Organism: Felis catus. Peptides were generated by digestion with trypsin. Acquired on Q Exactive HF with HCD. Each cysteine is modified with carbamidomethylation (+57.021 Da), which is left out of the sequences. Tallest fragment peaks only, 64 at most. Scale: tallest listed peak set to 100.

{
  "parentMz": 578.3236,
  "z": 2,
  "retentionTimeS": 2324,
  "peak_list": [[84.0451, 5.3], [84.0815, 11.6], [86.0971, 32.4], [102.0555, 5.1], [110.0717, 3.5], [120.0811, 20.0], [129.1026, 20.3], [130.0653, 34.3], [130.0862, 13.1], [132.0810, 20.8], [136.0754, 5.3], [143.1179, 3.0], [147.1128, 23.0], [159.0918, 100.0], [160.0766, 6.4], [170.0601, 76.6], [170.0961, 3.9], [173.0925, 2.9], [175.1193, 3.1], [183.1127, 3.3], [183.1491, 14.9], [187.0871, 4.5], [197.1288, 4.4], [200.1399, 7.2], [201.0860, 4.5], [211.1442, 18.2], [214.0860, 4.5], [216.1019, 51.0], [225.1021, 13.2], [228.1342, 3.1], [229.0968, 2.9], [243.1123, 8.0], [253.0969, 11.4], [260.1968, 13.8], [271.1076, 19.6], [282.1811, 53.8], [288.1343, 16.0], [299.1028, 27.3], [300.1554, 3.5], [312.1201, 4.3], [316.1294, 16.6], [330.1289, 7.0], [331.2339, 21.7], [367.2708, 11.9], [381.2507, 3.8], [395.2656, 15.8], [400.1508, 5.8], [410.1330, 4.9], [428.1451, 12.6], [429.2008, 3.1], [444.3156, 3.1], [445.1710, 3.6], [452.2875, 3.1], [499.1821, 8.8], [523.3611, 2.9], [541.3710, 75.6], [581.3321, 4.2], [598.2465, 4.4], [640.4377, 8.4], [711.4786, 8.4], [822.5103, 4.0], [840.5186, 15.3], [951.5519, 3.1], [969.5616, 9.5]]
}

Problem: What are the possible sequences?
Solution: WEEAVPLALK
Estimated probability: 99%

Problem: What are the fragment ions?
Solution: immonium E-H2O = 84.0451, immonium K-NH3 = 84.0815, immonium L/I = 86.0971, immonium E = 102.0555, y1-H2O = 129.1026, y1-NH3 = 130.0862, y1 = 147.1128, immonium W = 159.0918, y2 = 260.1968, internal-PLA = 282.1811, a2 = 288.1343, internal-EAV = 300.1554, internal-EEA-H2O = 312.1201, b2 = 316.1294, internal-EEA = 330.1289, y3 = 331.2339, internal-AVPL = 381.2507, internal-PLAL = 395.2656, internal-EEAV = 429.2008, y4 = 444.3156, b3 = 445.1710, y5 = 541.3710, y6 = 640.4377, y7 = 711.4786, y8-H2O = 822.5103, y8 = 840.5186, y9-H2O = 951.5519, y9 = 969.5616

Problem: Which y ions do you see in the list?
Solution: y1, y2, y3, y4, y5, y6, y7, y8 and y9.

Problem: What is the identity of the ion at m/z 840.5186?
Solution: mz=840.5186; ion=y8; description=the last 8 residues (EAVPLALK), charge 1+

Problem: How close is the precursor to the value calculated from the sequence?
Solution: Theoretical m/z = 578.3241, thus error = -0.8 ppm.

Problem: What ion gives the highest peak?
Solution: Peak m/z 159.0918 -> immonium W: the immonium ion of tryptophan.